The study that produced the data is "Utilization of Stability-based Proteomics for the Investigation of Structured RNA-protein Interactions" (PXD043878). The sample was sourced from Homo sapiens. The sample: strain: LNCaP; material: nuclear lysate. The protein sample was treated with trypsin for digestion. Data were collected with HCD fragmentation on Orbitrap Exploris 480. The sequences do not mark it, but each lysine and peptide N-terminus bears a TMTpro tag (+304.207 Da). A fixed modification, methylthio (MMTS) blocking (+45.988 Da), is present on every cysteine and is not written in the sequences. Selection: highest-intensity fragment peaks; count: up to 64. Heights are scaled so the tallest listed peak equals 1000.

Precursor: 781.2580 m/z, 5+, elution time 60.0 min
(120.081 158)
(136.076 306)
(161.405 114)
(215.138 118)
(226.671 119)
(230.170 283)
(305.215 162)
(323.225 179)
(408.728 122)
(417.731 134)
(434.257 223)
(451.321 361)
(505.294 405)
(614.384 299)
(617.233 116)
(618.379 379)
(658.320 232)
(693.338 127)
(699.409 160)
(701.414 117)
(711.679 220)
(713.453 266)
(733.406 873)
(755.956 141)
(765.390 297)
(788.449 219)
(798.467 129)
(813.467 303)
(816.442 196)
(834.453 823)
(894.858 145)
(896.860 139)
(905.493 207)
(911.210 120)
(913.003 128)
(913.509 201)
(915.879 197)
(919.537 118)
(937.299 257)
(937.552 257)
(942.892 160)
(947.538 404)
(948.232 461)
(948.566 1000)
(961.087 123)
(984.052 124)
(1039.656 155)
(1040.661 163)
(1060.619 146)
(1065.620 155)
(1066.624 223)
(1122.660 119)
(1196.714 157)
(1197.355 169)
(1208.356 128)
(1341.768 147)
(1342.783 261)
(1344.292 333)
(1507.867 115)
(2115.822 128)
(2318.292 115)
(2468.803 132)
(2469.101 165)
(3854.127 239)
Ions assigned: 451.321 (y1); 614.384 (y2); 713.453 (y3); 1039.656 (y12^2); 915.879 (y18^3); 948.232 (y19^3); 434.257 (b1); 505.294 (b2); 618.379 (b3); 733.406 (b4); 834.453 (b5); 947.538 (b6); 1060.619 (b7); 913.003 (b14^2); 816.442 (b5-H2O); 919.537 (a6); 136.076 (imm. Y); 305.215 (intact tag); 913.509 (b14^2 iso1); 948.566 (y19^3 iso1)
First choice: EALDTILPPTRPTDKPLRLPLQDVYK - 0.90
Modified residues: only the fixed ones
Chemical formula: C160[13C]21H300N38[15N]6O49
Calculated monoisotopic mass: 3901.2862 Da
Error: -8.4 ppm
Matched intensity: 48%
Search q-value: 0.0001
Species: Homo sapiens
Peptide ends: one end was not made by the enzyme